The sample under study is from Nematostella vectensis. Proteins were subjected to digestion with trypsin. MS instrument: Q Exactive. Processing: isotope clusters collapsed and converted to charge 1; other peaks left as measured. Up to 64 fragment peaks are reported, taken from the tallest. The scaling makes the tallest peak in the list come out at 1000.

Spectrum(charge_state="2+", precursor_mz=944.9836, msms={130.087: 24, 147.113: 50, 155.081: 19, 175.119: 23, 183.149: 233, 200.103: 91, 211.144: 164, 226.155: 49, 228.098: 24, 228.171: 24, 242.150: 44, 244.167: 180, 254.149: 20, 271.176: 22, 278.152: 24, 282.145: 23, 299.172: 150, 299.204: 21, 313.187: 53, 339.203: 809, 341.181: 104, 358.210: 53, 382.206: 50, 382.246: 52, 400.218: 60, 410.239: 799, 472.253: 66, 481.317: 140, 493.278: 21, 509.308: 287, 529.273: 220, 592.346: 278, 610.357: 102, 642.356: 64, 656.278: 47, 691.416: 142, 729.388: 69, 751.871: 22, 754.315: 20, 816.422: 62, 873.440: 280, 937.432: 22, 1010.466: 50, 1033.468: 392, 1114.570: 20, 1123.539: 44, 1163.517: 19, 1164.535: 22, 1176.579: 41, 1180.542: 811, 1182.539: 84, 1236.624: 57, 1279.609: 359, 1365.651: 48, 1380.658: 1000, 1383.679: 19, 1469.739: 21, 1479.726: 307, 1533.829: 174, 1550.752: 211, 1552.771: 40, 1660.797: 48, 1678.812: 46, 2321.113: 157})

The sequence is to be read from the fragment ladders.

For the precursor at m/z 944.9836 in charge state 2+, the neutral mass is 1887.953 Da.

y ions, from the C-terminus, starting at water plus a proton (19.018):
y1 147.113: +128.095 = K
y2 244.167: +97.054 = P
y3 358.210: +114.043 = N
y4 472.253: +114.043 = N
y5 529.273: +57.020 = G
y6 642.356: +113.083 = L/I
y7 729.388: +87.032 = S
y8 816.422: +87.034 = S
y9 873.440: +57.018 = G
y10 1033.468: +160.028 = C(+57.02)
y11 1180.542: +147.074 = F
y12 1279.609: +99.067 = V
y13 1380.658: +101.049 = T
y14 1479.726: +99.068 = V
y15 1550.752: +71.026 = A
y16 1678.812: +128.060 = Q
Remainder from the last y ion to MH+: 210.15 = possibly L/I + P

b series | from N-terminus | start H+ (1.007):
b2 211.144: +210.137 = possibly L/I + P
b3 339.203: +128.059 = Q
b4 410.239: +71.036 = A
b5 509.308: +99.069 = V
b6 610.357: +101.049 = T

What the steps support is [gap 210.137]QAVTVFC(+57.02)GSSLGNNPK; they leave the rest open. Any L could be I.

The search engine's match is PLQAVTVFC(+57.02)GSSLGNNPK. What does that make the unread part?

- PL: calculated 210.137, observed 210.137
Its calculated mass is 1887.951 Da, and the precursor gives 1887.953.

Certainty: 99%
What each peak is: 147.113 (y1); 244.167 (y2); 358.210 (y3); 472.253 (y4); 529.273 (y5); 642.356 (y6); 729.388 (y7); 816.422 (y8); 873.440 (y9); 1033.468 (y10); 1180.542 (y11); 1279.609 (y12); 1380.658 (y13); 1479.726 (y14); 1550.752 (y15); 1678.812 (y16); 211.144 (b2); 339.203 (b3); 410.239 (b4); 509.308 (b5); 610.357 (b6); 130.087 (y1-NH3); 226.155 (y2-H2O); 341.181 (y3-NH3); 1163.517 (y11-NH3); 1660.797 (y16-H2O); 592.346 (b6-H2O); 691.416 (b7-H2O); 183.149 (a2); 382.246 (a4); 481.317 (a5); 200.103 (int(QA)); 242.150 (int(LQ)); 299.172 (int(QAV)); 313.187 (int(LQA)); 400.218 (int(QAVT))